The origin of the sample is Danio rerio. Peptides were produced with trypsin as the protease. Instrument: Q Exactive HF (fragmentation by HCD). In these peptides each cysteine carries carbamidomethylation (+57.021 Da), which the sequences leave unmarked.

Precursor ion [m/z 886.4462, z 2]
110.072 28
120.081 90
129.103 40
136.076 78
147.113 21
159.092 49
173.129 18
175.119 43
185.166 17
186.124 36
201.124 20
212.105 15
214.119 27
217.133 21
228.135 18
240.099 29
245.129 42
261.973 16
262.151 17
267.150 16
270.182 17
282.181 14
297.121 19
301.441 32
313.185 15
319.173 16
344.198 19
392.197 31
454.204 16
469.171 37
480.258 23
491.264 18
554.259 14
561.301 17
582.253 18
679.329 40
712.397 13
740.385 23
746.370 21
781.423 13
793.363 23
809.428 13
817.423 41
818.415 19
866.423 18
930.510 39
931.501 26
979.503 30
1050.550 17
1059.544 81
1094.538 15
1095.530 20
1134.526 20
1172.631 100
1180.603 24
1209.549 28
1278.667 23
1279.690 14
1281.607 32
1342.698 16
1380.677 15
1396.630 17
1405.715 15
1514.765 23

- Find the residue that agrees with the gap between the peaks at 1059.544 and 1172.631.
  The residue matching the gap of 113.087 is leucine or isoleucine (L/I), residue mass 113.084.

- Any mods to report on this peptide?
  No, none to report.

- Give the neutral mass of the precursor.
  1770.878 Da; that is (m/z − 1.00728) times 2.

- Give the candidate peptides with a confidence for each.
  EQGDGIIELANALESGR [0.99]

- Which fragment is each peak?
  y1	175.12
b2-H2O	240.10
b3-H2O	297.12
y3	319.17
b5-H2O	469.17
y5	561.30
b6-H2O	582.25
y8	817.42
y9	930.51
y10	1059.54
y11	1172.63